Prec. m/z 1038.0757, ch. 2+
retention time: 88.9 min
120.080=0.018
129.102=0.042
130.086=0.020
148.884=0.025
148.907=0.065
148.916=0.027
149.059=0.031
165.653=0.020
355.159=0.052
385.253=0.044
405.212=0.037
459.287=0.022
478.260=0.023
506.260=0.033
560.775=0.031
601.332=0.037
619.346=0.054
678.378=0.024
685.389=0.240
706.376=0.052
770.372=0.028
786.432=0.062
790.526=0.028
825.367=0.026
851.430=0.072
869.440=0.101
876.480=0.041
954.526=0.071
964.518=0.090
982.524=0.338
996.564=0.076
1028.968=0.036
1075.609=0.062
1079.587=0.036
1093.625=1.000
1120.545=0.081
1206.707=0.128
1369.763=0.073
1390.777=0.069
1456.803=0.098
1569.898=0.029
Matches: {"KFETLSYLPPLTPEQLAK": "firm"}
Molecular formula: C98H155N21O28 | Monoisotopic mass: 2074.1350 Da | Error: +0.9 ppm | Cleavages seen: 10 of 17 | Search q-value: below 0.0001 | Protein match: Ribulose bisphosphate carboxylase small subunit, chloroplastic (RBCS, A0A9D5BGR9) | Residues: 68-85 | Taxon: Pisum sativum | Order taken from the database: K1-E3, P10-L11, P13-E14, Q15-K18
Peak annotations:
120.08,imm. F
129.10,y1-H2O
130.09,y1-NH3
355.16,internal PEQ
405.21,b3
459.29,y4
506.26,b4
601.33,b5-H2O
619.35,b5
678.38,a6
685.39,y6
706.38,b6
786.43,y7
851.43,b7-H2O
869.44,b7
954.53,a8
964.52,b8-H2O
982.52,b8
996.56,y9
1075.61,y10-H2O
1079.59,b9
1093.63,y10
1206.71,y11
1369.76,y12
1390.78,b12
1456.80,y13
1569.90,y14

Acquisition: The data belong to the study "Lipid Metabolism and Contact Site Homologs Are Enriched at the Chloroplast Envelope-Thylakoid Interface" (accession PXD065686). The sample was taken from Lathyrus oleraceus. Conditions of this sample: material: chloroplast membrane fraction; extract: sucrose gradient membrane fraction, in-gel tryptic digest. Digest: trypsin. The instrument used was Orbitrap Eclipse.